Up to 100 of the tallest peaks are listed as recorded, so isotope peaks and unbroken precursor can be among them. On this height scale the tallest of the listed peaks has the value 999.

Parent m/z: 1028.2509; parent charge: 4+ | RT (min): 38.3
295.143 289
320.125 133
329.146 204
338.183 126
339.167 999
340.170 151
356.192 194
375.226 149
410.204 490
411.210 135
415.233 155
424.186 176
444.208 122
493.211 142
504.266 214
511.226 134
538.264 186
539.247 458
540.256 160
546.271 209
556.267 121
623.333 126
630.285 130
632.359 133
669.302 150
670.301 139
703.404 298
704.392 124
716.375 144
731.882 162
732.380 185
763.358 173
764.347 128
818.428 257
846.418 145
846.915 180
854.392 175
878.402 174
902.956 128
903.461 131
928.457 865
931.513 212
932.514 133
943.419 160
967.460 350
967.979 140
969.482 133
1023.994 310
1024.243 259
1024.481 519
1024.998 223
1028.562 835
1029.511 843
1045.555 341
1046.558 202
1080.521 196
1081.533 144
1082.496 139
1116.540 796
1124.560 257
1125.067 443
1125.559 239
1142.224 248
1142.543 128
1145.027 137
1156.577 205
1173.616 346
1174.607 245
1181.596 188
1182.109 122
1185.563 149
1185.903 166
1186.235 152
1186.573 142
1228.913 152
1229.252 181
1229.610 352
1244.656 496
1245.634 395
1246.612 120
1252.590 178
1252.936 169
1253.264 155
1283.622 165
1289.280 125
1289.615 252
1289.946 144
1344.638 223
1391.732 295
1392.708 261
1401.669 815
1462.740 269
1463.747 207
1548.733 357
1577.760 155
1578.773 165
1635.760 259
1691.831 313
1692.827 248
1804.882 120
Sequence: QVQAEMGQIDSDKDGFISLNELNDAFAQNLDAKEVEK, probability 99%
PTMs: none; Formula: C175H277N47O65S; Theoretical neutral mass: 4108.9535 Da; Mass error: +5.1 ppm; Intensity explained: 53%; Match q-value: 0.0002
Assigned peaks:
375.226 → y3
504.266 → y4
632.359 → y5
703.404 → y6
818.428 → y7
931.513 → y8
1045.555 → y9
1173.616 → y10
1244.656 → y11
1391.732 → y12
1462.740 → y13
731.882 → y13++
1577.760 → y14
1691.831 → y15
846.418 → y15++
1804.882 → y16
902.956 → y16++
967.460 → y17++
1024.481 → y18++
1124.560 → y20++
1185.563 → y32+++
356.192 → b3
556.267 → b5
1156.577 → y10-NH3
1245.634 → y22-H2O++
338.183 → b3-H2O
339.167 → b3-NH3
410.204 → b4-NH3
538.264 → b5-H2O
539.247 → b5-NH3
669.302 → b6-H2O
854.392 → b8-H2O
1082.496 → b10-H2O
764.347 → b14-H2O++
1080.521 → b20-NH3++
1145.027 → b21-NH3++
1023.994 → p-NH3++++
320.125 → internal DGF
329.146 → internal QAE
444.208 → internal QIDS
340.170 → b3-NH3 iso1
411.210 → b4-NH3 iso1
732.380 → y13++ iso1
846.915 → y15++ iso1
903.461 → y16++ iso1
932.514 → y8 iso1
1024.243 → p-NH3++++ iso1
1046.558 → y9 iso1
1125.067 → y20++ iso1
1185.903 → y32+++ iso1
1186.235 → y32+++ iso2
1186.573 → y32+++ iso3
1463.747 → y13 iso1
1578.773 → y14 iso1
1692.827 → y15 iso1

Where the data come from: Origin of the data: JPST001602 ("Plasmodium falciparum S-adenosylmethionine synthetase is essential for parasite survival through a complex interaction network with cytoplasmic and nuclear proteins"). Cleaved with trypsin. The fragments were produced by HCD.